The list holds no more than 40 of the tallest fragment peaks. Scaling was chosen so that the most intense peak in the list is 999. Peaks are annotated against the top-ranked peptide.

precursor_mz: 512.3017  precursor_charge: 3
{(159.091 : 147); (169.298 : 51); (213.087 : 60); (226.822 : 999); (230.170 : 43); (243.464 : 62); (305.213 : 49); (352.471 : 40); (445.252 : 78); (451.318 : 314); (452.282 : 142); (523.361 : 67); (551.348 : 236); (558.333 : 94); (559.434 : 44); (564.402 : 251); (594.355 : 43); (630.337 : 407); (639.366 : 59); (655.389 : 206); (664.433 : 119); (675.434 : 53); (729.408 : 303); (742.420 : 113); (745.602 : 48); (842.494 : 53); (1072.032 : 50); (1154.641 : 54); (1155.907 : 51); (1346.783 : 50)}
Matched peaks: 445.252 y4 | 558.333 y5 | 655.389 y6 | 742.420 y7 | 452.282 b1 | 551.348 b2 | 664.433 b3 | 523.361 a2 | 305.213 cleaved tag
First choice: [TMTpro]-FVLESPLVNGR - 0.99
Modified residues: a TMTpro tag on the N-terminus
Chemical formula: C64[13C]7H116N16[15N]2O19
Precursor mass error: -0.5 ppm
Explained intensity: 26%
Bonds covered: 7 of 10
Measured neutral mass: 1533.883 Da
Residues whose order the peaks leave open: V8-R11

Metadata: Proteins were proteolysed with trypsin. Analysis was carried out on Orbitrap Fusion Lumos.